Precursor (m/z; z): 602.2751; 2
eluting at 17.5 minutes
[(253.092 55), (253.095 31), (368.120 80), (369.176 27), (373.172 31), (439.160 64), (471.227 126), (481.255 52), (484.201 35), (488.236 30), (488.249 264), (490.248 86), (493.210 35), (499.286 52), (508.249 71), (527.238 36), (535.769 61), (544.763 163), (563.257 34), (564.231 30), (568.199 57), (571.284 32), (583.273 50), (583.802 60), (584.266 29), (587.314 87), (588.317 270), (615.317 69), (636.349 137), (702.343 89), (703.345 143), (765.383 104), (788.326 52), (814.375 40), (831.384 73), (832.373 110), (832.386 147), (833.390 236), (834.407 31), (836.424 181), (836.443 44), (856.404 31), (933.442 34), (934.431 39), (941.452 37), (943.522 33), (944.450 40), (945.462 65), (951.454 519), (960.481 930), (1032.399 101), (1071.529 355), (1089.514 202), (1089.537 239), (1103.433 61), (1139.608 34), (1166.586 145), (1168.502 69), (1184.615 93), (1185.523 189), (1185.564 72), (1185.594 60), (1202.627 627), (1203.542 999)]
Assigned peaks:
508.249	y4
636.349	y5
765.383	y6
836.424	y7
951.454	y8
544.763	y9 2+
253.092	b2
368.120	b3
439.160	b4
568.199	b5
490.248	y4-H2O
933.442	y8-H2O
934.431	y8-NH3
1203.542	p
Best match: DHDAEKFEGR
ID confidence: 99%
Next best: none found
Modifications: none | Explained intensity: 31% | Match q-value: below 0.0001 | Protein: Peptidase T (pepT, A0A3M7TBY1) | Neutral mass: 1202.536 Da

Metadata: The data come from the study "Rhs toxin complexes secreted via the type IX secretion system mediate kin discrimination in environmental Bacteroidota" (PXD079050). Organism: Chryseobacterium nematophagum. Experimental condition: material: culture supernatant (secreted proteins); time: overnight culture; extract: TCA precipitation. The enzyme used for digestion was trypsin. Acquisition was done on timsTOF HT.